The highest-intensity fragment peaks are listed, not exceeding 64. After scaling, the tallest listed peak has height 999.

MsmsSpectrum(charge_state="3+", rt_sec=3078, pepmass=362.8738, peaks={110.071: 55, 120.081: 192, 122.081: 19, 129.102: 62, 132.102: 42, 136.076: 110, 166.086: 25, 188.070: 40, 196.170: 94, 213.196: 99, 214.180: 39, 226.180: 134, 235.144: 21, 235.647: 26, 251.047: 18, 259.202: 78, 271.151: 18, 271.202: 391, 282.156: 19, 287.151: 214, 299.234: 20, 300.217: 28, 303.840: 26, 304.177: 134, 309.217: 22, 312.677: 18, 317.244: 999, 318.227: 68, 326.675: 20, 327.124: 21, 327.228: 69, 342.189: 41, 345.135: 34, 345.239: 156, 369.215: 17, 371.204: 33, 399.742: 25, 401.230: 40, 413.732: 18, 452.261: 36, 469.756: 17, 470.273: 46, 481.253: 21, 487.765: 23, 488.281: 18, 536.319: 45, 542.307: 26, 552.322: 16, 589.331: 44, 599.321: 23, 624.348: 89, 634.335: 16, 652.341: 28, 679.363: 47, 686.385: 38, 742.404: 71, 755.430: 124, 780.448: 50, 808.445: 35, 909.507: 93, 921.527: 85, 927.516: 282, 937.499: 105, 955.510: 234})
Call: FRPPTRAEL [0.99]
PTMs: none; Theoretical neutral mass: 1085.5982 Da; Intensity explained: 34%; Cleavages seen: 8 of 8; Protein: 3'-5' exoribonuclease HELZ2 (HELZ2, Q9BYK8); Stretches of unproven order: none
Labelled peaks: {"120.081": "imm F", "132.102": "y1", "287.151": "b2-NH3", "304.177": "b2", "369.215": "b6-H2O 2+", "401.230": "b3", "413.732": "b7 2+", "452.261": "internal RPPT", "470.273": "y8 2+", "481.253": "b4-NH3", "488.281": "y4", "589.331": "y5", "652.341": "internal PPTRAE", "686.385": "y6", "755.430": "b6", "921.527": "y8-H2O", "927.516": "a8", "937.499": "b8-H2O", "955.510": "b8"}

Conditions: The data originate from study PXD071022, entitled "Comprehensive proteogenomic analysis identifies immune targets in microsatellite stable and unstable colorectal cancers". The sample under study is from Homo sapiens. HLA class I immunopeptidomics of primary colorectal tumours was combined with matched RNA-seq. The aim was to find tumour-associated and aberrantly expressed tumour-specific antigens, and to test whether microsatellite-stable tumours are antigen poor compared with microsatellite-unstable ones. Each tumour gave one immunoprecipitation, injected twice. Experimental condition: material: primary tumor tissue (colon); clinical group: colorectal adenocarcinoma; extract: HLA class I peptides (W6/32 immunoprecipitation). The experiment did not involve protease digestion of the sample. The data come from Orbitrap Ascend.